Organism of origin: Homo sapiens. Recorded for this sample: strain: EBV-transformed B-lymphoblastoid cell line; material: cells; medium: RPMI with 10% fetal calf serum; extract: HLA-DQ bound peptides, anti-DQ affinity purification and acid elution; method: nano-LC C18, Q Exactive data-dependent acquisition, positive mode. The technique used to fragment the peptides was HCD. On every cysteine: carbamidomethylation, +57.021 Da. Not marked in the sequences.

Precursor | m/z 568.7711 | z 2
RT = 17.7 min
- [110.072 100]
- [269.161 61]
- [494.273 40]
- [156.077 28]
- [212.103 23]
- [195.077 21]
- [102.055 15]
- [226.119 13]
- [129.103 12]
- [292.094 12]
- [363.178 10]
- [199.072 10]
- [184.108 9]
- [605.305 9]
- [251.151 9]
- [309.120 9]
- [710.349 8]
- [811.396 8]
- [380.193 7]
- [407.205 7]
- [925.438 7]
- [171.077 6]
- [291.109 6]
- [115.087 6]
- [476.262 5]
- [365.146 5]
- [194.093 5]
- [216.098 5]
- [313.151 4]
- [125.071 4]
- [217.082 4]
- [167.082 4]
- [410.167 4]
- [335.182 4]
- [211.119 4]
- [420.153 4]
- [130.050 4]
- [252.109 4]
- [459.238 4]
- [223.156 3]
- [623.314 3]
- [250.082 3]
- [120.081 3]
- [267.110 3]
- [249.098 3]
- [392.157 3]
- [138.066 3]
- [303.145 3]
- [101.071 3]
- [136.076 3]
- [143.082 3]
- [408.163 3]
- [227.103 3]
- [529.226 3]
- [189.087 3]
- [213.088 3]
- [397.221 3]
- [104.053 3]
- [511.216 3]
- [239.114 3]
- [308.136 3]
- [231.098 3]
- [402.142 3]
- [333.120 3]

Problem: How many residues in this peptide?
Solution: 10 residues long.

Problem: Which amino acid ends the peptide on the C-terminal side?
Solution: Leucine or isoleucine, written L/I.

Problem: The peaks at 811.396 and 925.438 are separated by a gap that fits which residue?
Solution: The separation is 114.042, consistent with asparagine (N) at residue mass 114.043.

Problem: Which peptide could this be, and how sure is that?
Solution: NPNTSEPQHL
Confidence: high, 99%

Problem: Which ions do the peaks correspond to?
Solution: 101.07 is imm. Q; 102.06 is imm. E; 110.07 is imm. H; 171.08 is int(TS-H2O); 184.11 is a2; 189.09 is int(TS); 194.09 is b2-H2O; 195.08 is b2-NH3; 199.07 is int(SE-H2O); 212.10 is b2; 216.10 is int(NT); 217.08 is int(SE); 226.12 is int(PQ); 227.10 is int(EP); 251.15 is y2-H2O; 269.16 is y2; 308.14 is b3-H2O; 309.12 is b3-NH3; 313.15 is int(PNT); 363.18 is int(PQH); 380.19 is y3-NH3; 397.22 is y3; 410.17 is b4-NH3; 476.26 is y4-H2O; 494.27 is y4; 529.23 is int(PNTSE); 605.31 is y5-H2O; 623.31 is y5; 710.35 is y6; 811.40 is y7; 925.44 is y8

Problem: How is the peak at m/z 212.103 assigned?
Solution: The peak at m/z 212.103 is b2: the first 2 residues (NP), charge 1+.

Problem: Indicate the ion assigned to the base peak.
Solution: The peak at m/z 110.072 is assigned to imm. H, which represents the immonium ion of histidine.

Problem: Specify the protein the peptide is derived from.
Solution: Sodium/potassium-transporting ATPase subunit alpha-1 (ATP1A1, P05023), residues 495 to 504.

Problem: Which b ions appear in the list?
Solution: b2.